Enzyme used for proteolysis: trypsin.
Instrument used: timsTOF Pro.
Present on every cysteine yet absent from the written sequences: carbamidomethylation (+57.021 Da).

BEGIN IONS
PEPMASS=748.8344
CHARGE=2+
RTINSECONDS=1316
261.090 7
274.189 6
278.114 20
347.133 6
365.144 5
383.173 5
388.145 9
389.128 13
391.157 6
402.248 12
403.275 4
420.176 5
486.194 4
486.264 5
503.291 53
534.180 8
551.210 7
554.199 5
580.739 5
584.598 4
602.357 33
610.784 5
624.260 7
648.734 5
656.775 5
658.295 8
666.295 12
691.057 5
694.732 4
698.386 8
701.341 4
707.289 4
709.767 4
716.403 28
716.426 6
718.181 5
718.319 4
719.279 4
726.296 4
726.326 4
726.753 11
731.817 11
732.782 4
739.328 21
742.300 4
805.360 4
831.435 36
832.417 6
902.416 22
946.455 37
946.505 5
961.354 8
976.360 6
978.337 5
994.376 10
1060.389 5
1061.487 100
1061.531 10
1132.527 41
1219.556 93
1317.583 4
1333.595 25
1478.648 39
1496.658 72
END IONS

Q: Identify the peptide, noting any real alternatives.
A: YNSADDDNVTQVR, very high, 99%

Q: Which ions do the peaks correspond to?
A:
m/z 1061.49: y9
m/z 1219.56: y11
m/z 1496.66: p
m/z 503.29: y4
m/z 1132.53: y10
m/z 946.46: y8
m/z 831.44: y7
m/z 602.36: y5
m/z 716.40: y6
m/z 1333.60: y12
m/z 278.11: b2
m/z 389.13: int SADD
m/z 402.25: y3
m/z 994.38: b9
m/z 388.15: int NSAD
m/z 534.18: b5-NH3
m/z 698.39: y6-H2O
m/z 658.30: y12-H2O²⁺
m/z 551.21: b5
m/z 261.09: b2-NH3
m/z 274.19: y2
m/z 976.36: b9-H2O
m/z 347.13: b3-H2O
m/z 365.14: b3
m/z 486.26: y4-NH3